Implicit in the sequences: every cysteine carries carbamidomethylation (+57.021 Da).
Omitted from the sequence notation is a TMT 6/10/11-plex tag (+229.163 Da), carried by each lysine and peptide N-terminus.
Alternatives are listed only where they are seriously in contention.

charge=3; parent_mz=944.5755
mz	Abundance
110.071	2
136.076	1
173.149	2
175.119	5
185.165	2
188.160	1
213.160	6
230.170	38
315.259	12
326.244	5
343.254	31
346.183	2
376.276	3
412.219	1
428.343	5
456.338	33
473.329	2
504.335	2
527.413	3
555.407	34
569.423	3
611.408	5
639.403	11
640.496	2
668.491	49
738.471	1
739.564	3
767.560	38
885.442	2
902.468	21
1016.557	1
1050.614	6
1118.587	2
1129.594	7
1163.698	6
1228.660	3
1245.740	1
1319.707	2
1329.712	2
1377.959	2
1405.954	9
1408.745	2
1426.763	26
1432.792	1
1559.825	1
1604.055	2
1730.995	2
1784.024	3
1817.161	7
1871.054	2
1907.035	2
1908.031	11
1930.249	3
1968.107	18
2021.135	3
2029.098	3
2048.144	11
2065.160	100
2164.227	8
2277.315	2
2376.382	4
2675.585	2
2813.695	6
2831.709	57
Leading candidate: LIVLVPPSKPTVNIPSSATIGNR
Confidence: 99%
Other contenders: nothing close
Modifications: only the fixed ones | Monoisotopic mass: 2830.7050 Da | Error: -0.1 ppm | Source protein: Junctional adhesion molecule A (F11R, Q9Y624) | Location: 126-148 | Protein's organism: Homo sapiens | Neutral mass: 2830.705 Da | Order not fixed by the main ion series: P15-I20, G21-N22
Marked peaks: 175.119 [y1], 185.165 [internal IV-CO], 213.160 [internal IV], 230.170 [whole tag], 315.259 [a1], 326.244 [internal IVL], 343.254 [b1], 346.183 [y3], 412.219 [internal PTVN], 428.343 [a2], 456.338 [b2], 527.413 [a3], 555.407 [b3], 639.403 [internal PPSK], 640.496 [a4], 668.491 [b4], 739.564 [a5], 767.560 [b5], 885.442 [y9-NH3], 902.468 [y9], 1129.594 [y11], 1228.660 [y12], 1329.712 [y13], 1377.959 [a9], 1405.954 [b9], 1408.745 [y14-H2O], 1426.763 [y14], 1604.055 [b11], 1784.024 [y15], 1817.161 [b13], 1871.054 [y16], 1930.249 [b14], 1968.107 [y17], 2048.144 [y18-NH3], 2065.160 [y18], 2164.227 [y19], 2277.315 [y20], 2376.382 [y21], 2831.709 [prec]

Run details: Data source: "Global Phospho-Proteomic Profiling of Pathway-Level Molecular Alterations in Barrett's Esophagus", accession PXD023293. The sample was obtained from Homo sapiens. Peptides were generated by digestion with trypsin. Run on Q Exactive HF-X. Fragment peaks have been charge-reduced to 1+ wherever their charge could be determined.